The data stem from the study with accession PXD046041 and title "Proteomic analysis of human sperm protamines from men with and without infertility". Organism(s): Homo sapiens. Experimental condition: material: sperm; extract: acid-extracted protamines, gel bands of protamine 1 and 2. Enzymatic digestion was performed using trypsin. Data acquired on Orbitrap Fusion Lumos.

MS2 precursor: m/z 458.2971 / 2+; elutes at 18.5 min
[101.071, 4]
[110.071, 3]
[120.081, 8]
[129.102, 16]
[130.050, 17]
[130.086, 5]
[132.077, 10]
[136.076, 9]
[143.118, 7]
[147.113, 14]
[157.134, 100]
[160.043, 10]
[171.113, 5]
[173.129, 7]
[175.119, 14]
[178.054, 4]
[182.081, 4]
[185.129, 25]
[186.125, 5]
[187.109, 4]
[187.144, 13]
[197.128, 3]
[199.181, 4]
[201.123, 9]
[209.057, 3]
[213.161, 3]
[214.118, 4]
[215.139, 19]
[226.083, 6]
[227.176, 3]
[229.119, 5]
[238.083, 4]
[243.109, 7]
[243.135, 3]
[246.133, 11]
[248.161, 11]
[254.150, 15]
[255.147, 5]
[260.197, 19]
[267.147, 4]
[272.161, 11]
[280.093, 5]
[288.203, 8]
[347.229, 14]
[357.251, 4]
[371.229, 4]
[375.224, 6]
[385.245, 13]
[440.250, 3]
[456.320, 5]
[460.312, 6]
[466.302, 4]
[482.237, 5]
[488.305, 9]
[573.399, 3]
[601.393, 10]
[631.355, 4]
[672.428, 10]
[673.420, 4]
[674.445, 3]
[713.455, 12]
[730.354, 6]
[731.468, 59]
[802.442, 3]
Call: AIGTLIVTK, 99%
Modified residues: none
Error: -0.5 ppm
Backbone bonds with an ion: 7 of 8
Protein's organism: Homo sapiens
Explained peaks:
[101.071, 4] "?"
[110.071, 3] "?"
[120.081, 8] "?"
[129.102, 16] "y1-H2O"
[130.050, 17] "?"
[130.086, 5] "y1-NH3"
[132.077, 10] "?"
[136.076, 9] "?"
[143.118, 7] "?"
[147.113, 14] "y1"
[157.134, 100] "a2"
[160.043, 10] "?"
[171.113, 5] "?"
[173.129, 7] "?"
[175.119, 14] "?"
[178.054, 4] "?"
[182.081, 4] "?"
[185.129, 25] "b2"
[186.125, 5] "?"
[187.109, 4] "?"
[187.144, 13] "?"
[197.128, 3] "?"
[199.181, 4] "?"
[201.123, 9] "?"
[209.057, 3] "?"
[213.161, 3] "?"
[214.118, 4] "?"
[215.139, 19] "?"
[226.083, 6] "?"
[227.176, 3] "?"
[229.119, 5] "?"
[238.083, 4] "?"
[243.109, 7] "?"
[243.135, 3] "?"
[246.133, 11] "?"
[248.161, 11] "y2"
[254.150, 15] "int. IGT-H2O"
[255.147, 5] "?"
[260.197, 19] "?"
[267.147, 4] "?"
[272.161, 11] "int. IGT"
[280.093, 5] "?"
[288.203, 8] "?"
[347.229, 14] "y3"
[357.251, 4] "?"
[371.229, 4] "?"
[375.224, 6] "?"
[385.245, 13] "int. IGTL"
[440.250, 3] "?"
[456.320, 5] "?"
[460.312, 6] "y4"
[466.302, 4] "?"
[482.237, 5] "?"
[488.305, 9] "?"
[573.399, 3] "y5"
[601.393, 10] "?"
[631.355, 4] "?"
[672.428, 10] "?"
[673.420, 4] "?"
[674.445, 3] "y6"
[713.455, 12] "y7-H2O"
[730.354, 6] "?"
[731.468, 59] "y7"
[802.442, 3] "?"